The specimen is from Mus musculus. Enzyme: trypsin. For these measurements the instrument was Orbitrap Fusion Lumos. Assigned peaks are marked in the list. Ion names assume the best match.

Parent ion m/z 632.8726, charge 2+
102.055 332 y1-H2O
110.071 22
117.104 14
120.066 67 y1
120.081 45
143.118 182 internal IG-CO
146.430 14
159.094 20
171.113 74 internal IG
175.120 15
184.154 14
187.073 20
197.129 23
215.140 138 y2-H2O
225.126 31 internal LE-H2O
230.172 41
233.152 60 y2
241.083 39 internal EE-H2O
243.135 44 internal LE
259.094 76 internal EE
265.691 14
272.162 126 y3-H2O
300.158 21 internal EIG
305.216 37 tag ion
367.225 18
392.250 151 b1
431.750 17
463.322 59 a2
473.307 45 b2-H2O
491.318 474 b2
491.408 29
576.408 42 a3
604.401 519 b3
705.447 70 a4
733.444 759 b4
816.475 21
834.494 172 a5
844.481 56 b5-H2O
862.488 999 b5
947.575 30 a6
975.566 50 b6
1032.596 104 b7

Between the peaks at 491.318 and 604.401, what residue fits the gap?
The interval measures 113.083 and matches leucine or isoleucine (L/I), residue mass 113.084.

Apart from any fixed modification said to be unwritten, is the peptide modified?
Yes, the peptide has a TMTpro tag on the N-terminus.

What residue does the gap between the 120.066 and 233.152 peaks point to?
The difference is 113.086, which corresponds to leucine or isoleucine (L/I), residue mass 113.084.

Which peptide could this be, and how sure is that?
(+304.21)-SVLEEIGLT
Conf.: 99%

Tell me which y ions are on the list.
y1 and y2.

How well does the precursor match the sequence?
Against the calculated m/z of 632.8696, the error is +4.7 ppm.